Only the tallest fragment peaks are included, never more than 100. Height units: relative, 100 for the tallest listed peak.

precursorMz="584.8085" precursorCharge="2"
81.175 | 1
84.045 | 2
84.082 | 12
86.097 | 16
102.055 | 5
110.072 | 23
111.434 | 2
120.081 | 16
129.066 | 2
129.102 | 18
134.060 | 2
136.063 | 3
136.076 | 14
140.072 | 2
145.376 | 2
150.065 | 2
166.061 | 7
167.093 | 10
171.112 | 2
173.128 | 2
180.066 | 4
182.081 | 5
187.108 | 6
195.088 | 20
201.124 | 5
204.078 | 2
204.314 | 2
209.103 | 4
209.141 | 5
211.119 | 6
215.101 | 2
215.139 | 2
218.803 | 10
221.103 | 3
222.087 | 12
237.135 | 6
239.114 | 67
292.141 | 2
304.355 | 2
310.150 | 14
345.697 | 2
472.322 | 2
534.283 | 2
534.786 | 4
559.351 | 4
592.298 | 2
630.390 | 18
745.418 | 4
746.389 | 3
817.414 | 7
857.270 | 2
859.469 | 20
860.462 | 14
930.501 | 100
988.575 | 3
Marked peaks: {"y4+": 472.322, "y5+ +S": 559.351, "y6+ +A": 630.390, "y7+ +D": 745.418, "y8+ +N": 859.469, "y9+ +A": 930.501, "y10++ +H": 534.283, "b2+ +TH": 239.114, "b3+ +A": 310.150, "b2-H2O+": 221.103, "b3-H2O+": 292.141, "a2+": 211.119, "internal HA": 209.103, "imm. L/I": 86.097, "imm. H": 110.072}
Best match: THANDASALRI [99%]
Elemental formula: C48H81N17O17
Theoretical neutral mass: 1167.5996 Da
Explained intensity: 56%
Cleavages seen: 7 of 10
Protein: Exportin-2 (CSE1L, P55060)
Position in protein: 197-207
Organism: Homo sapiens
Order not fixed by the main ion series: A8-I11

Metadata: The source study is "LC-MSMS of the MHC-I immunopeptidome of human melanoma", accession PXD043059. Sample source (organism): Homo sapiens. Experimental condition: extract: MHC class I immunoprecipitated peptides. Sample preparation did not include digestion with a protease. Recorded on orbitrap.